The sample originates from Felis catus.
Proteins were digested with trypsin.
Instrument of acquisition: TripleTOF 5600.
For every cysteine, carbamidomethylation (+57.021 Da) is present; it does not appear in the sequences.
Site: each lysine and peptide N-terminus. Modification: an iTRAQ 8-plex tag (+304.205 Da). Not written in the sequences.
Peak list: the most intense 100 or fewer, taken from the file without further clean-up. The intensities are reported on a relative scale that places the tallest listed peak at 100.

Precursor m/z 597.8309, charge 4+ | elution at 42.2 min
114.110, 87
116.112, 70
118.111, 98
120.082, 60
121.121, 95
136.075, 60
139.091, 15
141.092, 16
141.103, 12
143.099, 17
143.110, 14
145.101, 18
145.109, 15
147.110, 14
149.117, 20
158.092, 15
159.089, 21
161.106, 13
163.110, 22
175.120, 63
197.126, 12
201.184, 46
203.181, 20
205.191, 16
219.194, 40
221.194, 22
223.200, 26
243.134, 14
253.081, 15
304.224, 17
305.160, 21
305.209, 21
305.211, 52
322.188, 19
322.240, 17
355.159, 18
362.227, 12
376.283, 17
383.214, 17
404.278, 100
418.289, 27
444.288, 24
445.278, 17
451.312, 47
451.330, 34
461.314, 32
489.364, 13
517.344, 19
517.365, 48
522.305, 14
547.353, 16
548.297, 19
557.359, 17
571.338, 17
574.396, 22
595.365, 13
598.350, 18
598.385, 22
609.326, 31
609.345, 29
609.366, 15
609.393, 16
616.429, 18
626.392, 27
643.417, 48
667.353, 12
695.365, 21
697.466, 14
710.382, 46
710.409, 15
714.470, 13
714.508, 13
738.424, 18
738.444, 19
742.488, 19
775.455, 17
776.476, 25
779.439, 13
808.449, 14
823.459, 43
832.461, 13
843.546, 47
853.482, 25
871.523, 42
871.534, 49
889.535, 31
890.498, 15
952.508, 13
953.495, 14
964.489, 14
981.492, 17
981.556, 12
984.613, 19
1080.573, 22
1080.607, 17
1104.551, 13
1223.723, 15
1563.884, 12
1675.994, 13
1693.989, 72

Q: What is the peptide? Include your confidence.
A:
#1 VLVYNNTSIVQDEILAHR (99%)

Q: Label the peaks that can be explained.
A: 175.120 is y1 +R, 383.214 is y3 +AH, 609.393 is y5 +IL, 738.424 is y6 +E, 981.492 is y8 +QD, 1080.573 is y9 +V, 404.278 is b1 +V, 517.365 is b2 +L, 616.429 is b3 +V, 158.092 is y1-NH3, 964.489 is y8-NH3, 376.283 is a1, 489.364 is a2, 136.075 is Imm-Y, 305.211 is intact tag, 114.110 is tag reporter, 116.112 is tag reporter, 118.111 is tag reporter, 121.121 is tag reporter

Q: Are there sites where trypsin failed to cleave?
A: No missed cleavages.

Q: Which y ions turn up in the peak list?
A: y1, y3, y5, y6, y8 and y9.

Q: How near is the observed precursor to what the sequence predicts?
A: With a calculated m/z of 597.8352, the error comes to -7.1 ppm.

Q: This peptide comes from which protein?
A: DNA-directed RNA polymerases I and III subunit RPAC1 (POLR1C, A0ABI7ZC96), residues 92 to 109.